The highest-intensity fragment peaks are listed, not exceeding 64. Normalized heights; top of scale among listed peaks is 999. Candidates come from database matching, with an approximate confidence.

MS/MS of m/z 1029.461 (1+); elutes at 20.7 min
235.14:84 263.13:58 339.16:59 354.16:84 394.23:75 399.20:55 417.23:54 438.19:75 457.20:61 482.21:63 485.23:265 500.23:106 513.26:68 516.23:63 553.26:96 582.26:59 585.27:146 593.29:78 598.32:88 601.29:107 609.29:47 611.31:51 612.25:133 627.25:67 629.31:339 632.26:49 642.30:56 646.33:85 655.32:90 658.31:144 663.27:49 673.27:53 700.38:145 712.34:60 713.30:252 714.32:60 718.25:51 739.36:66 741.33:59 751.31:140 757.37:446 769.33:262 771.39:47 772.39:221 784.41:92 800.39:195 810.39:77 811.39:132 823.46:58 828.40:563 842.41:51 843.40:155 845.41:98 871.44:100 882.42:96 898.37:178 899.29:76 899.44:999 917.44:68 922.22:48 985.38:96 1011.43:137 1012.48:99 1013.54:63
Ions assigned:
y4: 485.23
y5 +I: 598.32
y6 +G: 655.32
y8 +GM: 843.40
b7: 632.26
b8 +H: 769.33
b9 +E: 898.37
b8-H2O: 751.31
a8: 741.33
precursor-H2O: 1011.43
Sequence: GEGMGISHEL
Est. probability: 99%
Other possibilities: n/a
Mods: none | Monoisotopic mass: 1028.4597 Da | Intensity explained: 18% | Backbone bonds with an ion: 7 of 9 | Protein's organism: Homo sapiens | Measured neutral mass: 1028.454 Da
Likely also present: GEAPGAETPSL/1 at m/z 1028.48, with y4 417.23, b7 612.25, b8 713.30, y8 771.39, y9 842.41

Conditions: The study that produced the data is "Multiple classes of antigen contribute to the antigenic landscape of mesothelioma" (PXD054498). Source species: Homo sapiens. The sample: material: pleural effusion cells; clinical group: epithelioid malignant pleural mesothelioma; extract: HLA class I peptides (W6/32 immunoprecipitation). No protease step here; the peptides were measured undigested. Instrument for these spectra: Bruker Daltonics timsTOF series.